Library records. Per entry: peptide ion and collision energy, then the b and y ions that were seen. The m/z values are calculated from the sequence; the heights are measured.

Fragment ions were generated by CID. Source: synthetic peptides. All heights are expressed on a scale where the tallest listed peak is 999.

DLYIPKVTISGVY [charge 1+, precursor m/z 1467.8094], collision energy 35
<pre>
425.203   5 [y4]
505.266   27 [b4]
538.287   4 [y5]
602.318   10 [b5]
639.335   13 [y6]
730.413   22 [b6]
738.403   38 [y7]
829.482   353 [b7]
866.498   19 [y8]
930.529   105 [b8]
963.551   999 [y9]
1043.614   179 [b9]
1076.635   127 [y10]
1130.646   78 [b10]
1187.667   70 [b11]
1239.698   67 [y11]
1286.735   512 [b12]
1352.782   330 [y12]
</pre>

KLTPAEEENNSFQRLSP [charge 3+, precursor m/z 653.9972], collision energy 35
<pre>
203.103   12 [y2]
242.186   4 [b2]
256.166   1 [b5(2+)]
316.187   2 [y3]
320.687   1 [b6(2+)]
343.234   9 [b3]
374.211   2 [y6(2+)]
385.208   4 [b7(2+)]
440.287   3 [b4]
449.729   3 [b8(2+)]
472.288   8 [y4]
474.749   6 [y8(2+)]
506.751   11 [b9(2+)]
511.324   4 [b5]
531.770   6 [y9(2+)]
563.772   13 [b10(2+)]
596.291   32 [y10(2+)]
600.346   30 [y5]
607.288   27 [b11(2+)]
640.366   16 [b6]
660.813   1 [y11(2+)]
680.823   6 [b12(2+)]
725.334   1 [y12(2+)]
744.852   11 [b13(2+)]
747.415   19 [y6]
760.852   3 [y13(2+)]
769.409   4 [b7]
809.379   17 [y14(2+)]
822.902   21 [b14(2+)]
834.447   8 [y7]
879.444   267 [b15(2+)]
898.452   8 [b8]
916.445   7 [y16(2+)]
922.961   999 [b16(2+)]
948.490   3 [y8]
1012.495   4 [b9]
1062.533   4 [y9]
1126.537   2 [b10]
1191.575   4 [y10]
1213.570   2 [b11]
1360.638   1 [b12]
</pre>

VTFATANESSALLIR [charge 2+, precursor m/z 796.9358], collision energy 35
<pre>
288.203   215 [y2]
348.192   33 [b3]
380.240   4 [y7(2+)]
401.287   528 [y3]
419.229   136 [b4]
444.761   5 [y8(2+)]
501.783   11 [y9(2+)]
514.371   625 [y4]
520.277   70 [b5]
537.301   19 [y10(2+)]
585.408   487 [y5]
587.825   36 [y11(2+)]
591.314   190 [b6]
623.344   48 [y12(2+)]
672.440   458 [y6]
696.878   719 [y13(2+)]
705.357   122 [b7]
747.402   82 [y14(2+)]
759.472   862 [y7]
834.399   272 [b8]
888.515   352 [y8]
921.431   110 [b9]
1002.558   999 [y9]
1008.463   112 [b10]
1073.595   659 [y10]
1079.500   259 [b11]
1174.643   782 [y11]
1192.584   385 [b12]
1245.680   219 [y12]
1305.668   247 [b13]
1392.748   50 [y13]
1418.753   295 [b14]
1493.796   1 [y14]
</pre>

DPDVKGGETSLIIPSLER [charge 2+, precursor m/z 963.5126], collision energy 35
<pre>
304.162   4 [y2]
328.114   19 [b3]
417.246   1 [y3]
427.182   30 [b4]
450.209   2 [b9(2+)]
504.278   7 [y4]
514.311   1 [y9(2+)]
550.267   10 [b11(2+)]
555.277   7 [b5]
601.330   287 [y5]
612.299   5 [b6]
629.356   1 [y11(2+)]
663.351   1 [b13(2+)]
669.320   4 [b7]
686.378   9 [y13(2+)]
714.414   115 [y6]
750.425   47 [y14(2+)]
755.393   3 [b15(2+)]
798.363   21 [b8]
799.959   245 [y15(2+)]
827.499   47 [y7]
857.473   80 [y16(2+)]
876.457   2 [b17(2+)]
899.411   51 [b9]
905.999   999 [y17(2+)]
940.583   31 [y8]
986.443   7 [b10]
1027.615   29 [y9]
1099.527   23 [b11]
1128.662   50 [y10]
1212.611   61 [b12]
1257.705   12 [y11]
1314.726   22 [y12]
1325.695   126 [b13]
1371.748   138 [y13]
1422.747   4 [b14]
1499.843   31 [y14]
1509.780   3 [b15]
1598.911   3 [y15]
1622.864   1 [b16]
1751.906   8 [b17]
</pre>

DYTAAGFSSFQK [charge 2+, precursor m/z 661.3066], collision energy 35
<pre>
275.171   27 [y2]
279.098   93 [b2]
372.190   2 [y6(2+)]
380.145   113 [b3]
422.240   110 [y3]
436.219   6 [y8(2+)]
451.182   121 [b4]
471.738   4 [y9(2+)]
509.272   349 [y4]
522.219   582 [b5]
522.261   582 [y10(2+)]
579.241   149 [b6]
596.304   365 [y5]
726.309   234 [b7]
743.372   207 [y6]
800.394   999 [y7]
813.341   230 [b8]
871.431   452 [y8]
900.373   46 [b9]
942.468   271 [y9]
1043.516   242 [y10]
1047.442   51 [b10]
1175.500   225 [b11]
</pre>

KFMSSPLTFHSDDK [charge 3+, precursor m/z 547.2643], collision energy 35
<pre>
189.087   1 [y3(2+)]
204.109   2 [b3(2+)]
232.603   4 [y4(2+)]
262.140   334 [y2]
276.171   31 [b2]
291.141   1 [b5(2+)]
301.132   27 [y5(2+)]
339.668   9 [b6(2+)]
374.667   22 [y6(2+)]
377.167   16 [y3]
396.210   9 [b7(2+)]
407.211   12 [b3]
425.190   43 [y7(2+)]
446.733   19 [b8(2+)]
464.199   83 [y4]
494.243   19 [b4]
530.259   90 [y9(2+)]
573.775   36 [y10(2+)]
581.275   47 [b5]
588.797   45 [b10(2+)]
601.258   115 [y5]
617.291   101 [y11(2+)]
632.313   18 [b11(2+)]
678.328   18 [b6]
682.811   337 [y12(2+)]
689.827   999 [b12(2+)]
747.340   234 [b13(2+)]
748.326   101 [y6]
756.345   676 [y13(2+)]
791.412   50 [b7]
849.374   100 [y7]
892.460   37 [b8]
962.458   15 [y8]
1039.528   34 [b9]
1059.510   47 [y9]
1146.543   14 [y10]
1233.575   21 [y11]
1364.615   1 [y12]
</pre>

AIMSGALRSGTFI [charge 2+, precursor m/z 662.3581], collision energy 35
<pre>
185.128   4 [b2]
279.170   115 [y2]
316.169   14 [b3]
380.218   23 [y3]
397.232   10 [y7(2+)]
403.201   73 [b4]
432.751   50 [y8(2+)]
437.239   29 [y4]
444.242   67 [b9(2+)]
460.222   107 [b5]
461.261   23 [y9(2+)]
504.777   62 [y10(2+)]
523.277   215 [b11(2+)]
524.271   147 [y5]
531.260   429 [b6]
570.298   451 [y11(2+)]
596.811   749 [b12(2+)]
626.840   158 [y12(2+)]
644.344   999 [b7]
680.373   342 [y6]
793.457   307 [y7]
800.445   330 [b8]
864.494   370 [y8]
887.477   87 [b9]
921.515   213 [y9]
944.498   75 [b10]
1008.547   20 [y10]
1045.546   242 [b11]
1139.588   69 [y11]
1192.614   68 [b12]
</pre>